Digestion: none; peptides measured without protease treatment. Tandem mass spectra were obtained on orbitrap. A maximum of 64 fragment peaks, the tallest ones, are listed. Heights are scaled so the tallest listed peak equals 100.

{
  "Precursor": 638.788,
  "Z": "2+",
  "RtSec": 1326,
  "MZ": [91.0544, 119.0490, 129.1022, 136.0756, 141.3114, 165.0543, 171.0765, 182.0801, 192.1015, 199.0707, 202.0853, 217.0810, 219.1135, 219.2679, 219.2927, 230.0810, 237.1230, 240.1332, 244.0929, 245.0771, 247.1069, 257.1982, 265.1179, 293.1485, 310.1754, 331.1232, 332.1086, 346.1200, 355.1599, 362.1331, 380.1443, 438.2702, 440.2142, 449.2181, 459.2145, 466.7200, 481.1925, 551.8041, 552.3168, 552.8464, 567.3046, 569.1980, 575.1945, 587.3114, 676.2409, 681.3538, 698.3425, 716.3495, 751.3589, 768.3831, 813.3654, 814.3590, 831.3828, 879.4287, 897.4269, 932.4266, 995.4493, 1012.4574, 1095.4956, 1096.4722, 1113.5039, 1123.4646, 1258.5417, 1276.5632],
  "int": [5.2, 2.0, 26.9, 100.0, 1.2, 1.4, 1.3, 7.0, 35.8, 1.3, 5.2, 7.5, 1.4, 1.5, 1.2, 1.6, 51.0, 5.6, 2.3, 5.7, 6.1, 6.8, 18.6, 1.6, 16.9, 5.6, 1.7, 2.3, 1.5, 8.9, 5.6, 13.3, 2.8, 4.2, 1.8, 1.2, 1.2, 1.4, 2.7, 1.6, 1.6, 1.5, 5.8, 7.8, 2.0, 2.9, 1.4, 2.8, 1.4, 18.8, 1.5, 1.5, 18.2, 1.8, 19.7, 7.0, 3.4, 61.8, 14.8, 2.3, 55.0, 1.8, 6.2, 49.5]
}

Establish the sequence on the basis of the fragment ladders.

Taking the precursor at m/z 638.788 with its charge of 2+, we get a neutral mass of 1275.561 Da.

With water plus a proton (19.018) as the starting point, the y ladder from the C-terminus reads:
y1 182.0801: +163.0623 = Y
y2 310.1754: +128.0953 = K
y3 438.2702: +128.0948 = K
y5 681.3538: +243.0836 = possibly D + Q, or E + N, or G + W
y6 768.3831: +87.0293 = S
y7 897.4269: +129.0438 = E
y8 1012.4574: +115.0305 = D
y9 1113.5039: +101.0465 = T
How far from the last y ion to MH+? 163.06 = Y

b ions in order from the N-terminus, measured from a proton (1.007):
b2 265.1179: +264.1106 = possibly T + Y
b3 380.1443: +115.0264 = D
b 1095.4956: +715.3513 = an unread stretch
From the last b ion up to MH+ less water: 163.06 = Y

Partial sequence: YTDES{243.0836}KKY.

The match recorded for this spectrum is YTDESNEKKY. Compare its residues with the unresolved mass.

NE accounts for the 243.0836 gap (calc. 243.086).
Calculated mass 1275.562 Da; observed 1275.561 Da.

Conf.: 99%
What each peak is: immonium Y 136.0756; y8 1012.4574; y9 1113.5039; a2 237.1230; prec 1276.5632; y7 897.4269; y6 768.3831; b2 265.1179; y2 310.1754; b9 1095.4956; y3 438.2702; b3-H2O 362.1331; int TD 217.0810; y1 182.0801; int KK 257.1982; b2-H2O 247.1069; int DE 245.0771; b3 380.1443; int ESN 331.1232; y7++ 449.2181; y5 681.3538; y7-H2O++ 440.2142; int NE 244.0929; y9-NH3 1096.4722; y7-H2O 879.4287; int DES 332.1086; y2-NH3 293.1485; y6-NH3 751.3589; int TD-H2O 199.0707